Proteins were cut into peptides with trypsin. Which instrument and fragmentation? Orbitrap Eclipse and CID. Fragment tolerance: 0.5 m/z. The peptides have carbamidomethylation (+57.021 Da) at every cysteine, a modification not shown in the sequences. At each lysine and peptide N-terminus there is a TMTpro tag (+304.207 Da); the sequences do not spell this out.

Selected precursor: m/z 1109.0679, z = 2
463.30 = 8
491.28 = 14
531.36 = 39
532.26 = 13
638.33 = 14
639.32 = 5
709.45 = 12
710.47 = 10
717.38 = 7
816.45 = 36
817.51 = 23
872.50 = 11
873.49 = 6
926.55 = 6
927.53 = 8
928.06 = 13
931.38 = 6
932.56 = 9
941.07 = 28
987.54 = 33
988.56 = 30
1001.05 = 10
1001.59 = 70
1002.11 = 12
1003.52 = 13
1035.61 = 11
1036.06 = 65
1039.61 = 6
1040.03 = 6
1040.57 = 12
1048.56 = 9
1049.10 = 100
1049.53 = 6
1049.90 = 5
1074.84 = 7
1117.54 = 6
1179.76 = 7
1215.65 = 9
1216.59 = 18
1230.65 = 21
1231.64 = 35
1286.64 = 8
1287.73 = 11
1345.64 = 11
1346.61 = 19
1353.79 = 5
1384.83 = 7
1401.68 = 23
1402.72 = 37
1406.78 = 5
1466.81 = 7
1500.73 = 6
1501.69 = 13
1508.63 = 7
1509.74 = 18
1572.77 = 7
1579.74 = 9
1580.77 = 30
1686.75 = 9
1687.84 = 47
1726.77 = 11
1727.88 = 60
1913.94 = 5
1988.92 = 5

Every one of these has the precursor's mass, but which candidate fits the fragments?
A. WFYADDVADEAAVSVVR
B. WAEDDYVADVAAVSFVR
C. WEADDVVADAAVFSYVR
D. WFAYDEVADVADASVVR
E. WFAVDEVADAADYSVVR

The answer is D.

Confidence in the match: 0.90
Peaks accounted for: {"531.36": "y5", "717.38": "y7", "816.45": "y8", "931.38": "y9", "1230.65": "y12", "1345.64": "y13", "1508.63": "y14", "1579.74": "y15", "1726.77": "y16", "491.28": "b1", "638.33": "b2", "709.45": "b3", "872.50": "b4", "987.54": "b5", "1215.65": "b7", "1286.64": "b8", "1401.68": "b9", "1500.73": "b10", "1686.75": "b12", "463.30": "a1", "532.26": "y5 isotope", "639.32": "b2 isotope", "817.51": "y8 isotope", "873.49": "b4 isotope"}